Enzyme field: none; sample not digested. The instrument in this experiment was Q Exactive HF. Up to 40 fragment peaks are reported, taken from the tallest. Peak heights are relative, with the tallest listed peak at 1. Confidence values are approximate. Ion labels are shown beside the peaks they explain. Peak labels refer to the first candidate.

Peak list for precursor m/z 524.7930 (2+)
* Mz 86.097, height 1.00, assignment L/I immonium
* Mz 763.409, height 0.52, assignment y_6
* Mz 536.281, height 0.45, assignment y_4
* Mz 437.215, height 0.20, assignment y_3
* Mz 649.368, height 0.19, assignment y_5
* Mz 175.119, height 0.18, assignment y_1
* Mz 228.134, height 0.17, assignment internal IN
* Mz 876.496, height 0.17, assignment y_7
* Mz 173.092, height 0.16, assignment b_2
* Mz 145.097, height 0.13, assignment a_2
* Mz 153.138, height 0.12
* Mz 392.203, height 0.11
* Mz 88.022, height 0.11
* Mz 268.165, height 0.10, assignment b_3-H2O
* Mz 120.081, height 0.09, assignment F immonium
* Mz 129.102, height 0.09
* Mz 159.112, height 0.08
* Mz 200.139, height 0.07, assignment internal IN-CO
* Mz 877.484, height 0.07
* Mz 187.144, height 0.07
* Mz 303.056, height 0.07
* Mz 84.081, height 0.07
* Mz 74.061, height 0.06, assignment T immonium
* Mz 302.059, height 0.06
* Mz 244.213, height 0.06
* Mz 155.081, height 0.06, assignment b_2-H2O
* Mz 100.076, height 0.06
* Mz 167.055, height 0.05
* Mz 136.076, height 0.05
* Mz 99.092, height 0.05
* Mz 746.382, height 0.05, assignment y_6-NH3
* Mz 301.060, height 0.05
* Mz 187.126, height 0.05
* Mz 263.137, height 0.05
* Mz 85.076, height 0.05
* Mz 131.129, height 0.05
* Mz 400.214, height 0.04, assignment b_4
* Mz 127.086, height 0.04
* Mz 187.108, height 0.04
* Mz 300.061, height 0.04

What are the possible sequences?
{"ATINIVFDR": 0.99}

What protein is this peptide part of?
Golgi pH regulator A (GPR89A, B7ZAQ6), residues 304 to 312.